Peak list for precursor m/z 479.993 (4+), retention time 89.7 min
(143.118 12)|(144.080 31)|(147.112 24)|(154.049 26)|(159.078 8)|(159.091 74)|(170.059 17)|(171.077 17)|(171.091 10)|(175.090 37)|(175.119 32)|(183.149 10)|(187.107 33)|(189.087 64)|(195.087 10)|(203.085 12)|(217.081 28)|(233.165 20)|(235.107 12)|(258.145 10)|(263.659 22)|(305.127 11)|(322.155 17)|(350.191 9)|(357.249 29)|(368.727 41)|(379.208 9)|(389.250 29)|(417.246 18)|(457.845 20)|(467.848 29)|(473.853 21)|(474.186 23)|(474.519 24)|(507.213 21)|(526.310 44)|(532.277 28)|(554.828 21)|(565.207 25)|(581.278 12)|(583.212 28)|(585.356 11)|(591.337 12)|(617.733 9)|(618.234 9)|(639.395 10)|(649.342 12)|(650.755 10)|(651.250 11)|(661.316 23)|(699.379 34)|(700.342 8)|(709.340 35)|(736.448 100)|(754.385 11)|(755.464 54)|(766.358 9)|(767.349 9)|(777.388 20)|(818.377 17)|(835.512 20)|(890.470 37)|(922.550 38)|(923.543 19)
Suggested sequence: SEWYNEK[Carboxymethyl]SVPLHTLR
How sure: favoured, 75%
Interpreted peaks: y6 at 736.448, W immonium at 159.091, a2 at 189.087, y4 at 526.310, y6++ at 368.727, y8 at 922.550, y1 at 175.119, y3 at 389.250, b2 at 217.081, y4++ at 263.659, y9++ at 554.828, y7 at 835.512, y5 at 639.395

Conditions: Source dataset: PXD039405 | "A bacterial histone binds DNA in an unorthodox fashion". Conditions of this sample: organism: Bdellovibrio bacteriovorus; material: cells; extract: whole cell extract; method: Q Exactive, HCD, 120 min gradient. The peptides come from proteins digested with trypsin. The peptide ions were fragmented by HCD.